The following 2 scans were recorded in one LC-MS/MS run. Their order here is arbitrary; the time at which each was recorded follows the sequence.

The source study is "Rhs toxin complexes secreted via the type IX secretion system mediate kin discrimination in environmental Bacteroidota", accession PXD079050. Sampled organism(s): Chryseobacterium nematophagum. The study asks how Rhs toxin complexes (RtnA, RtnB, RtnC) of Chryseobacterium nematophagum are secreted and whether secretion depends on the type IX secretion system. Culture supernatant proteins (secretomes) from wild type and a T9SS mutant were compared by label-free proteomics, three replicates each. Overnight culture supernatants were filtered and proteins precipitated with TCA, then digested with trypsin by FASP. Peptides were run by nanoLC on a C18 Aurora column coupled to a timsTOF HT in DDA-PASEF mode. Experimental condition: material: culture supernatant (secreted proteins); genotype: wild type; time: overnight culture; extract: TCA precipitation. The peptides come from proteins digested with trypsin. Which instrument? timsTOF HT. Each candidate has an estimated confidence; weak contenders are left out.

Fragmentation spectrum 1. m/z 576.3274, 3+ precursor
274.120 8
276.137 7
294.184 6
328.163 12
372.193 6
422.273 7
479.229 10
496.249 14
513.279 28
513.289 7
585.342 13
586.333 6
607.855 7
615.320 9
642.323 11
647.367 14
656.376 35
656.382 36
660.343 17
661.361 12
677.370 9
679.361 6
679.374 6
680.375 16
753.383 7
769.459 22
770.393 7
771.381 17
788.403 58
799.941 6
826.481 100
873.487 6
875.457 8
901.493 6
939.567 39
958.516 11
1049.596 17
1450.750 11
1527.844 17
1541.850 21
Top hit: GKNNVFQIGLAYKFK
Estimated probability: 99%
Marked peaks:
274.120 8 unassigned
276.137 7 unassigned
294.184 6 y2
328.163 12 internal NNV
372.193 6 unassigned
422.273 7 y3
479.229 10 unassigned
496.249 14 b5-NH3
513.279 28 b5
513.289 7 unassigned
585.342 13 y4
586.333 6 unassigned
607.855 7 y10(2+)
615.320 9 unassigned
642.323 11 b6-H2O
647.367 14 unassigned
656.376 35 y5
656.382 36 unassigned
660.343 17 b6
661.361 12 unassigned
677.370 9 unassigned
679.361 6 unassigned
679.374 6 unassigned
680.375 16 unassigned
753.383 7 unassigned
769.459 22 y6
770.393 7 b7-H2O
771.381 17 b7-NH3
788.403 58 b7
799.941 6 unassigned
826.481 100 y7
873.487 6 unassigned
875.457 8 unassigned
901.493 6 b8
939.567 39 y8
958.516 11 b9
1049.596 17 unassigned
1450.750 11 unassigned
1527.844 17 unassigned
1541.850 21 y13
tR = 40.8 min

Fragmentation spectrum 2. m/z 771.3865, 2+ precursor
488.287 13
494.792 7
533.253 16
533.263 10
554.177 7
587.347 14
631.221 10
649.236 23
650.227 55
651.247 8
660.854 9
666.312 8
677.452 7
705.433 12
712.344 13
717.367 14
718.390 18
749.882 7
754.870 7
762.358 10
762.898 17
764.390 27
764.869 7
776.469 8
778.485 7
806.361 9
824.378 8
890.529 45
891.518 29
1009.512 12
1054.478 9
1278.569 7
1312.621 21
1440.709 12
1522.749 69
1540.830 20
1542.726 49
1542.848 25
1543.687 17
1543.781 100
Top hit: TKSTDQYMVNQVK
Estimated probability: 99%
Marked peaks:
488.287 13 y4
494.792 7 unassigned
533.253 16 b5
533.263 10 unassigned
554.177 7 unassigned
587.347 14 y5
631.221 10 unassigned
649.236 23 unassigned
650.227 55 unassigned
651.247 8 unassigned
660.854 9 unassigned
666.312 8 unassigned
677.452 7 unassigned
705.433 12 unassigned
712.344 13 y12-NH3(2+)
717.367 14 unassigned
718.390 18 y6
749.882 7 unassigned
754.870 7 unassigned
762.358 10 unassigned
762.898 17 unassigned
764.390 27 unassigned
764.869 7 unassigned
776.469 8 unassigned
778.485 7 unassigned
806.361 9 b7-H2O
824.378 8 b7
890.529 45 unassigned
891.518 29 unassigned
1009.512 12 y8
1054.478 9 b9
1278.569 7 b11-H2O
1312.621 21 y11
1440.709 12 y12
1522.749 69 unassigned
1540.830 20 unassigned
1542.726 49 unassigned
1542.848 25 unassigned
1543.687 17 unassigned
1543.781 100 unassigned
tR = 22.6 min